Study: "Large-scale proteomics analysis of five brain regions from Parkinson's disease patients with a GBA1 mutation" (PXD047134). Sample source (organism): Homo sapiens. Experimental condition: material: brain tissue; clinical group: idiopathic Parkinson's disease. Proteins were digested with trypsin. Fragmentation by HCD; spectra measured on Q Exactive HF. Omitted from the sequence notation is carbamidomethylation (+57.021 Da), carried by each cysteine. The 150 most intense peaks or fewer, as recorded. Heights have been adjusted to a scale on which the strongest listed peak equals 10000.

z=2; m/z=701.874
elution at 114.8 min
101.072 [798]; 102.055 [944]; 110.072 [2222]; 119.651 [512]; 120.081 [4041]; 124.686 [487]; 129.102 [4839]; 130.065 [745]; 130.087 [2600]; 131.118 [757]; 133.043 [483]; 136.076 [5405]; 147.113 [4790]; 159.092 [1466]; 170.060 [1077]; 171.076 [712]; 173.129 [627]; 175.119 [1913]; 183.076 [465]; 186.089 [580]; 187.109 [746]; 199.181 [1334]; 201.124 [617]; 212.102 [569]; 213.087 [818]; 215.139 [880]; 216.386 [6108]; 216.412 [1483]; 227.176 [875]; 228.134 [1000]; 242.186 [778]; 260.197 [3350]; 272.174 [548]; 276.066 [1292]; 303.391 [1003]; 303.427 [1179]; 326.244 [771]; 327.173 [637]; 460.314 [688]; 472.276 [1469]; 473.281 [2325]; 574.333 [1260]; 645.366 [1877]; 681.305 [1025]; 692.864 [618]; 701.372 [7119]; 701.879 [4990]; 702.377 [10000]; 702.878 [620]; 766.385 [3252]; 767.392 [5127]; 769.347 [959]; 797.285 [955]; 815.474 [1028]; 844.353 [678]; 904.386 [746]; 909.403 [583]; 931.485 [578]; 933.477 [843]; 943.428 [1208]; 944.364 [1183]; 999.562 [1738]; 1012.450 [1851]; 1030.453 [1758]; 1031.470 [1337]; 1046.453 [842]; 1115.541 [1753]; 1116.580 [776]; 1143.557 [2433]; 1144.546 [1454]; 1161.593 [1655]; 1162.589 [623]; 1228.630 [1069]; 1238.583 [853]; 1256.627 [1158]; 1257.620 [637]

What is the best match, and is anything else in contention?
TRYEMYVSILK
Probability: 0.99

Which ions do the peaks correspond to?
- immonium E, 102.055
- y1-H2O+, 129.102
- y1-NH3+, 130.087
- immonium Y, 136.076
- y1+, 147.113
- y2-H2O+, 242.186
- y2+, 260.197
- y4+, 460.314
- b5+, 681.305
- prec-H2O++, 692.864
- prec++, 701.879
- b6+, 844.353
- b7+, 943.428
- b8-H2O+, 1012.450
- b8+, 1030.453
- b9+, 1143.557
- b10+, 1256.627
- b10+ iso1, 1257.620

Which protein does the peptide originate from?
PH and SEC7 domain-containing protein 3 (PSD3, Q9NYI0), residues 979 to 989.

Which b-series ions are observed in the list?
b5, b6, b7, b8, b9 and b10.